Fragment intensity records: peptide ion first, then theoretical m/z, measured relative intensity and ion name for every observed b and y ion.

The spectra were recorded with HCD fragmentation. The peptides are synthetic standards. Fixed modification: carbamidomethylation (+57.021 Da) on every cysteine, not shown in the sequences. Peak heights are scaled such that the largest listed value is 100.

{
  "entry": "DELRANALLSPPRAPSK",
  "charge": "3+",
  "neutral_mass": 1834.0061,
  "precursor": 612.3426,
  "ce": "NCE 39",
  "mz": [147.1128, 234.1448, 245.0768, 328.1979, 331.1976, 350.1747, 376.7243, 385.6932, 402.2347, 420.2403, 514.2620, 558.3358, 585.2991, 655.3886, 699.3420, 717.3966, 752.4413, 770.3792, 839.4734, 883.4632, 952.5574, 996.5472, 1083.5793],
  "I": [19, 3, 12, 2, 7, 8, 26, 13, 4, 9, 8, 6, 4, 45, 28, 4, 80, 100, 68, 67, 27, 10, 5],
  "ion": ["y1", "y2", "b2", "y6^2", "y3", "b6^2", "y7^2", "b7^2", "y4", "y8^2", "b4", "y5", "b5", "y6", "b6", "b13^2", "y7", "b7", "y8", "b8", "y9", "b9", "b10"]
}

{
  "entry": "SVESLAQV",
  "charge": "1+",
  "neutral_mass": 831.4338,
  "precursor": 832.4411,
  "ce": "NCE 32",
  "mz": [187.1077, 246.1448, 316.1503, 317.1819, 403.1823, 516.2664, 587.3035],
  "I": [100, 33, 63, 30, 85, 13, 13],
  "ion": ["b2", "y2", "b3", "y3", "b4", "b5", "b6"]
}

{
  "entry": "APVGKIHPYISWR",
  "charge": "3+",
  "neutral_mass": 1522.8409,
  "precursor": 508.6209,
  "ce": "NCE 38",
  "mz": [169.0972, 175.1190, 268.1656, 361.1983, 411.2189, 448.2303, 453.2820, 479.7483, 561.3143, 566.3661, 600.3378, 628.8486, 678.3828, 703.4250, 724.3777, 726.9092, 821.4304, 958.4894, 1071.5735, 1256.6898],
  "I": [19, 11, 1, 3, 17, 15, 2, 13, 31, 2, 2, 22, 14, 3, 29, 2, 100, 26, 7, 1],
  "ion": ["b2", "y1", "b3", "y2", "y6^2", "y3", "b5", "y7^2", "y4", "b6", "y9^2", "y10^2", "y11^2", "b7", "y5", "y12^2", "y6", "y7", "y8", "y10"]
}